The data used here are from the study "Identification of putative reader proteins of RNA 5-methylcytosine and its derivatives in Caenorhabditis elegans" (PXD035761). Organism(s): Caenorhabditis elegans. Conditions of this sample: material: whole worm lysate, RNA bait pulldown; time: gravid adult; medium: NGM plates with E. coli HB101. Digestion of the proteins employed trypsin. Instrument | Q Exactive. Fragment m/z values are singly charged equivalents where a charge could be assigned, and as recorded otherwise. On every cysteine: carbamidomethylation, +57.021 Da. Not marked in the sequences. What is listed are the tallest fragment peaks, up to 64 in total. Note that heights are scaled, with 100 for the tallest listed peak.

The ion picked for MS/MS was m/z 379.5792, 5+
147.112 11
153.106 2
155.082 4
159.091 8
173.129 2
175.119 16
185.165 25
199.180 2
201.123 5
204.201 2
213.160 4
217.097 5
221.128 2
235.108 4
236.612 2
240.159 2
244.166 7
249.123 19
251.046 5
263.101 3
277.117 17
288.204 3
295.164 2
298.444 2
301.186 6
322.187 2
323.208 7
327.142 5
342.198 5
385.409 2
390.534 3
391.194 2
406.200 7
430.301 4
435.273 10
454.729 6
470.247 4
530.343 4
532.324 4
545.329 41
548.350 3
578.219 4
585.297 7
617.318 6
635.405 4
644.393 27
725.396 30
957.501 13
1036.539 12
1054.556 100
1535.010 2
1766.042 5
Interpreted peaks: 147.11 -> y1 +K | 244.17 -> y2 +P | 301.19 -> y3 +G | 957.50 -> y8 | 1054.56 -> y9 +P | 585.30 -> y10²⁺ +D | 390.53 -> y10³⁺ | 277.12 -> b2 +FE | 578.22 -> b4 +WD | 470.25 -> y8-H2O²⁺ | 1036.54 -> y9-H2O | 249.12 -> a2 | 155.08 -> internal GP | 235.11 -> internal DF-CO | 263.10 -> internal DF | 617.32 -> internal PERPH | 159.09 -> Imm-W
Peptide: FEWDFDPERPHHGPK (confidence 99%)
Formula: C88H116N24O24
Calculated monoisotopic mass: 1892.8594 Da
Precursor error: +0.1 ppm
Matched intensity: 47%
Protein match: Nucleolar protein 14 (nol-14, Q9N3Q9)
Organism: Caenorhabditis elegans
Precursor neutral mass: 1892.860 Da
Residues whose order the peaks leave open: F1-E2, W3-D4, E8-H12